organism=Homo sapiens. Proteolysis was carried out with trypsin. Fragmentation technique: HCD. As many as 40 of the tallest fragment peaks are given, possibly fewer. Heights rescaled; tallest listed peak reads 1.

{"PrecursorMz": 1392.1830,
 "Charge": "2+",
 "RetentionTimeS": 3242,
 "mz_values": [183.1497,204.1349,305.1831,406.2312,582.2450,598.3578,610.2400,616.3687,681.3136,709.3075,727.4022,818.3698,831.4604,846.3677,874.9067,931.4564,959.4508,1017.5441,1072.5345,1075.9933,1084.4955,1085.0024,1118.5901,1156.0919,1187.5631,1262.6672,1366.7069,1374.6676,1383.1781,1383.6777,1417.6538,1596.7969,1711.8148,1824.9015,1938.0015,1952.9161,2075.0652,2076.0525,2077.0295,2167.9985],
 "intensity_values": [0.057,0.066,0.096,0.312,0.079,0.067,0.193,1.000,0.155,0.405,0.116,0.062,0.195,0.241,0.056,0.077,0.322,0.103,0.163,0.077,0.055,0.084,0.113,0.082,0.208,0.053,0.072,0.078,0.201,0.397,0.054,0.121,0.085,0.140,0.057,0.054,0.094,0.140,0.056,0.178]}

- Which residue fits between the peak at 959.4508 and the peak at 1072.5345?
  Gap 113.0837: leucine or isoleucine (L/I), residue mass 113.0841.

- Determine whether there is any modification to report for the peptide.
  Modifications to report: none.

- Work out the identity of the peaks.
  [(204.1349, "y2"), (305.1831, "y3"), (406.2312, "y4"), (616.3687, "y6"), (831.4604, "y8"), (1017.5441, "y9"), (1118.5901, "y10"), (1366.7069, "y12"), (1596.7969, "y14"), (1711.8148, "y15"), (1824.9015, "y16"), (1938.0015, "y17"), (2075.0652, "y18"), (1156.0919, "y20^2+"), (610.2400, "b5"), (709.3075, "b6"), (846.3677, "b7"), (959.4508, "b8"), (1072.5345, "b9"), (1187.5631, "b10"), (1417.6538, "b12"), (1952.9161, "b16"), (2167.9985, "b18"), (1084.4955, "b18^2+"), (598.3578, "y6-H2O"), (727.4022, "y7-NH3"), (874.9067, "b15-H2O^2+"), (1075.9933, "b18-NH3^2+"), (582.2450, "a5"), (681.3136, "a6"), (818.3698, "a7"), (931.4564, "a8"), (1383.1781, "parent-H2O^2+"), (1383.6777, "parent-NH3^2+"), (1085.0024, "b18^2+ 13C"), (2076.0525, "y18 13C")]

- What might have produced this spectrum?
  GWNDHVHILDTETFTWSQPITTGK
Match confidence: 0.99

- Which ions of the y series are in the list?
  y2, y3, y4, y6, y8, y9, y10, y12, y14, y15, y16, y17, y18 and y20.

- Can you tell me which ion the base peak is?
  The peak at m/z 616.3687 is the ion y6, which here means the last 6 residues (PITTGK), charge 1+.

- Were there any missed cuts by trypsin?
  It has none.

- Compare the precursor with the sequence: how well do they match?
  m/z calculated: 1392.1748. Resulting error: +5.9 ppm.